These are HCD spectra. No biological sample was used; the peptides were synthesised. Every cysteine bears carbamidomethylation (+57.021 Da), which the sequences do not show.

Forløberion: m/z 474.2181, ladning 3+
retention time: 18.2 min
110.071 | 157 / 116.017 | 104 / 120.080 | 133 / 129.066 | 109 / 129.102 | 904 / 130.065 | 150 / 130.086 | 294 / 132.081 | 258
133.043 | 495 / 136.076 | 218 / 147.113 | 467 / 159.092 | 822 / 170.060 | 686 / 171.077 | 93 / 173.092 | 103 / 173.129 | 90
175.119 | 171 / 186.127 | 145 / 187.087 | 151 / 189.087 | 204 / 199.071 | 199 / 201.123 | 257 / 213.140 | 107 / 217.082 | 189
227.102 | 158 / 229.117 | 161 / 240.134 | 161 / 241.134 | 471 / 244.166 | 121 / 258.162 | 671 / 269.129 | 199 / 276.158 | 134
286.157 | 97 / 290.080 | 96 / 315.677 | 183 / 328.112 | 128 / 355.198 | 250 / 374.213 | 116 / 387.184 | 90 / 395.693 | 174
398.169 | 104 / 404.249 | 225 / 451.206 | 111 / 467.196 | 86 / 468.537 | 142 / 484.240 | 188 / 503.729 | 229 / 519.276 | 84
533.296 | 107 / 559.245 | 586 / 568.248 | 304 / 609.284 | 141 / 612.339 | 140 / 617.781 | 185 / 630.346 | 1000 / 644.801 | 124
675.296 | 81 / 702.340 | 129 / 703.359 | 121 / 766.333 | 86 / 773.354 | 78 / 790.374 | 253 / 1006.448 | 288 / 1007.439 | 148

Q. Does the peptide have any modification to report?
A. No modifications to list.

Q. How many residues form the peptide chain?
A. Peptide length = 11 residues.

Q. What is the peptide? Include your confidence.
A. WVESECPEKEK (prob. 99%)

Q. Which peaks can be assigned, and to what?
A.
- y1-H2O, 129.102
- y1-NH3, 130.086
- immonium C(cam), 133.043
- y1, 147.113
- immonium W, 159.092
- internal ES-CO, 189.087
- internal ES-H2O, 199.071
- internal VE-CO, 201.123
- internal ES, 217.082
- internal PE, 227.102
- internal VE, 229.117
- a2, 258.162
- y2, 276.158
- b2, 286.157
- internal EC, 290.080
- y5 2+, 315.677
- internal PEK, 355.198
- y6-NH3 2+, 387.184
- y6 2+, 395.693
- y3, 404.249
- y7-H2O 2+, 451.206
- parent-NH3 3+, 468.537
- internal PEKE, 484.240
- y8 2+, 503.729
- y4, 533.296
- y9-H2O 2+, 559.245
- y9 2+, 568.248
- y5-H2O, 612.339
- y10 2+, 617.781
- y5, 630.346
- y6-NH3, 773.354
- y6, 790.374
- y8, 1006.448

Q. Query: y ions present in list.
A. y1, y2, y3, y4, y5, y6, y8, y9 and y10.

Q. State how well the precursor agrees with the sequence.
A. Expected m/z 474.2186; deviation -1.1 ppm.